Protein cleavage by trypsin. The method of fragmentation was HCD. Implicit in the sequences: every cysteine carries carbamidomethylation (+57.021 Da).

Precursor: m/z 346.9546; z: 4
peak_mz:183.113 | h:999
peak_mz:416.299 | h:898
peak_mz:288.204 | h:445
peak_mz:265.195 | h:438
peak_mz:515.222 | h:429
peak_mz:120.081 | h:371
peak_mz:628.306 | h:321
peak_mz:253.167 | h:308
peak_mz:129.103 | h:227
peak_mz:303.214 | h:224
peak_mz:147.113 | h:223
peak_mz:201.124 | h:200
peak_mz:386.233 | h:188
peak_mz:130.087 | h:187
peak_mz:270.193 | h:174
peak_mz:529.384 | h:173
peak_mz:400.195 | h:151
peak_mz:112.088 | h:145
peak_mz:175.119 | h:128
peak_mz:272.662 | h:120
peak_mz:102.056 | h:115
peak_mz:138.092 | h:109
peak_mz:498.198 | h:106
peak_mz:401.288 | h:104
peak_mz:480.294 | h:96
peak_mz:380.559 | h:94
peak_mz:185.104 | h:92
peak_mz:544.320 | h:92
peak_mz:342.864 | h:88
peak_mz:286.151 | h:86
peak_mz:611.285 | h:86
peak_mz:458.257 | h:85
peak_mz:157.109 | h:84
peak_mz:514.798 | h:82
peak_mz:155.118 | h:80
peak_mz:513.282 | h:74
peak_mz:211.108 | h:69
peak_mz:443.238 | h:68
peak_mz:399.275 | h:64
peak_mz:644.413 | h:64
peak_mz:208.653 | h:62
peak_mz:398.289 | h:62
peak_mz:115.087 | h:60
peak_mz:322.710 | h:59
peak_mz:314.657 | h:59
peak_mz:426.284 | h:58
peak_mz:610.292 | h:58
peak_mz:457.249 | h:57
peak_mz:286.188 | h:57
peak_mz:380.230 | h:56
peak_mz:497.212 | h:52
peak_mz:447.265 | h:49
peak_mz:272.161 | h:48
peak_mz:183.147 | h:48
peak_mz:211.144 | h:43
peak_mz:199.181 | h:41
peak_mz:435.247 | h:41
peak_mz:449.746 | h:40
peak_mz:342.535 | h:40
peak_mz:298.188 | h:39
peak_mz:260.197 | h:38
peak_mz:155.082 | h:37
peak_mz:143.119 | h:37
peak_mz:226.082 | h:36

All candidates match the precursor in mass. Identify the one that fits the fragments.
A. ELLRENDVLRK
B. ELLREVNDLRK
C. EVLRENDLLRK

(C)

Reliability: high, 99%
Matched peaks:
a1+: 102.056
immonium R-NH3: 112.088
y1-H2O+: 129.103
y1-NH3+: 130.087
y1+: 147.113
a2+: 201.124
y3++: 208.653
b2-H2O+: 211.108
y4++: 265.195
y2-NH3+: 286.188
y2+: 303.214
y5++: 322.710
y9+++: 386.233
y3-H2O+: 398.289
y3-NH3+: 399.275
REN internal: 400.195
y3+: 416.299
y7-H2O++: 435.247
b4-H2O+: 480.294
LREN internal: 513.282
REND internal: 515.222
y4+: 529.384
y5+: 644.413